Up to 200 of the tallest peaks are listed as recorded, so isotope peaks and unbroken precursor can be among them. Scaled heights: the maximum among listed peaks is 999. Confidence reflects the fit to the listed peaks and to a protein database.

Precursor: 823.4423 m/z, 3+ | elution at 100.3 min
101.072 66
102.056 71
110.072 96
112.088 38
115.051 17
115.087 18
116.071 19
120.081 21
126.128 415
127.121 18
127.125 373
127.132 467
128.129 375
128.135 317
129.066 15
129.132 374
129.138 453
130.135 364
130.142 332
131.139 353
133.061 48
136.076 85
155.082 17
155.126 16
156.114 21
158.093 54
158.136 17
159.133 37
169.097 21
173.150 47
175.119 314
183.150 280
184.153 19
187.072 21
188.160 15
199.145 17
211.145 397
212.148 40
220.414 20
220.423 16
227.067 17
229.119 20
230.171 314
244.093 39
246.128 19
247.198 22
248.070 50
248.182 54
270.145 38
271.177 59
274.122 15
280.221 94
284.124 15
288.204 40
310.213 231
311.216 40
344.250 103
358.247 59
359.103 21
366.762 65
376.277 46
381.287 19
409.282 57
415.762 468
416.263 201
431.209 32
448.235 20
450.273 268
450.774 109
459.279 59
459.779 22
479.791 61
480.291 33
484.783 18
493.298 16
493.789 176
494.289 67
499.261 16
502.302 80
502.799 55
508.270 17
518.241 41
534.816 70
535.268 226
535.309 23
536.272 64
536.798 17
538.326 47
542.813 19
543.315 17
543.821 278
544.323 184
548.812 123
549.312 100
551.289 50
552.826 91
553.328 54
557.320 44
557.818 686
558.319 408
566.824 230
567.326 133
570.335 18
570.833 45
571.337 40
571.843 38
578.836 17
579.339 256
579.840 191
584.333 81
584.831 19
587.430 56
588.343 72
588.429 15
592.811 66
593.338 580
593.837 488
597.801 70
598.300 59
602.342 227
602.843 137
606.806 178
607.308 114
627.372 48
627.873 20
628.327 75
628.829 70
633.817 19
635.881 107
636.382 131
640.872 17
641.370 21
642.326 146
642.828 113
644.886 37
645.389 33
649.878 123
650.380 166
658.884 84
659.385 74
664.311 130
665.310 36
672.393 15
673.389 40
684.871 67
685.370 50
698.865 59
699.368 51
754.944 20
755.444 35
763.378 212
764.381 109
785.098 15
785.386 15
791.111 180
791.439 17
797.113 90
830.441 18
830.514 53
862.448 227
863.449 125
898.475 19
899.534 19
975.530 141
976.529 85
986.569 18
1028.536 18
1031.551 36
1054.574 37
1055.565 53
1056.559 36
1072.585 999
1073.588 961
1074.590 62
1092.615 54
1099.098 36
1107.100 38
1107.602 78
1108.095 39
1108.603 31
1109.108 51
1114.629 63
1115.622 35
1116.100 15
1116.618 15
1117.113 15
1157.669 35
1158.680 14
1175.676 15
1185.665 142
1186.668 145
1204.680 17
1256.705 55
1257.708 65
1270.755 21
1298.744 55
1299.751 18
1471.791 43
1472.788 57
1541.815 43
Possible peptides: {"[TMT6plex]-K[TMT6plex]QDS[Phospho]SQAIPLVVESC[Carbamidomethyl]IR": 0.85, "[TMT6plex]-K[TMT6plex]QDSS[Phospho]QAIPLVVESC[Carbamidomethyl]IR": 0.10}
Molecular formula: C97[13C]8H181N26[15N]2O35PS; Monoisotopic mass: 2467.2912 Da; Precursor mass error: +5.6 ppm; Explained intensity: 73%; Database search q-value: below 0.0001; Neutral mass: 2467.305 Da; Order not shown by the fragments: S5-Q6
Peak identities, taking the likeliest candidate: 1072.585 is y9, 1073.588 is y9 isotope, 557.818 is b6-98^2+, 593.338 is y10^2+, 593.837 is y10^2+ isotope, 415.762 is b3^2+, 127.132 is reporter ion, 129.138 is reporter ion, 126.128 is reporter ion, 558.319 is b6-98^2+ isotope, 211.145 is internal-IP, 128.129 is reporter ion, 129.132 is reporter ion, 127.125 is reporter ion, 130.135 is reporter ion, 131.139 is reporter ion, 130.142 is reporter ion, 128.135 is reporter ion, 175.119 is y1, 230.171 is cleaved tag, 183.150 is internal-IP-28, 450.273 is b4-98^2+, 310.213 is internal-PLV, 862.448 is y7, 535.268 is y4, 763.378 is y6, 416.263 is b3^2+ isotope, 606.806 is b6^2+, 493.789 is b5-98^2+, 650.380 is b8-98^2+ isotope, 642.326 is b7^2+, 1186.668 is y10 isotope, 1185.665 is y10, 975.530 is y8, 664.311 is y5, 863.449 is y7 isotope, 649.878 is b8-98^2+, 607.308 is b6^2+ isotope, 642.828 is b7^2+ isotope, 764.381 is y6 isotope, 450.774 is b4-98^2+ isotope, 976.529 is y8 isotope, 584.333 is y10-18^2+, 102.056 is imm E, 597.801 is b6-18^2+, 494.289 is b5-98^2+ isotope, 101.072 is imm Q, 1257.708 is y11 isotope, 536.272 is y4 isotope, 1114.629 is b6-98, 1074.590 is y9 2nd isotope, 271.177 is y2-17, 358.247 is b2^2+, 698.865 is b8^2+, 598.300 is b6-18^2+ isotope, 1472.788 is y13 isotope, 409.282 is internal-PLVV, 587.430 is b1, 1298.744 is b8-98, 1256.705 is y11, 158.093 is y1-17, 830.514 is b3, 1055.565 is y9-17, 699.368 is b8^2+ isotope, 248.070 is internal-SC[Carbamidomethyl], 538.326 is internal-PLVVE, 1471.791 is y13, 518.241 is y4-17, 311.216 is internal-PLV isotope, 212.148 is internal-IP isotope, 288.204 is y2, 244.093 is internal-QD, 112.088 is imm R-17, 1054.574 is y9-18, 1056.559 is y9-17 isotope, 665.310 is y5 isotope, 755.444 is b10-98^2+ isotope, 431.209 is y3-17, 754.944 is b10-98^2+, 229.119 is internal-VE, 448.235 is y3, 633.817 is b7-17^2+, 584.831 is y10-18^2+ isotope, 899.534 is b4-98, 246.128 is internal-C[Carbamidomethyl]I-28, 184.153 is internal-IP-28 isotope, 1299.751 is b8-98 isotope, 127.121 is reporter ion, 986.569 is b5-98, 199.145 is internal-VV, 536.798 is y9^2+, 499.261 is b4^2+, 274.122 is internal-C[Carbamidomethyl]I, 588.429 is b1 isotope

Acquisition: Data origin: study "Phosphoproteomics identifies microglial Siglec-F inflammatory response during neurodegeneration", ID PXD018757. The sample analysed here came from Mus musculus. Sample conditions: method: TMT labelled, phosphopeptide enrichment, LC-MS/MS. Proteolysis: trypsin. Fragmentation technique: HCD.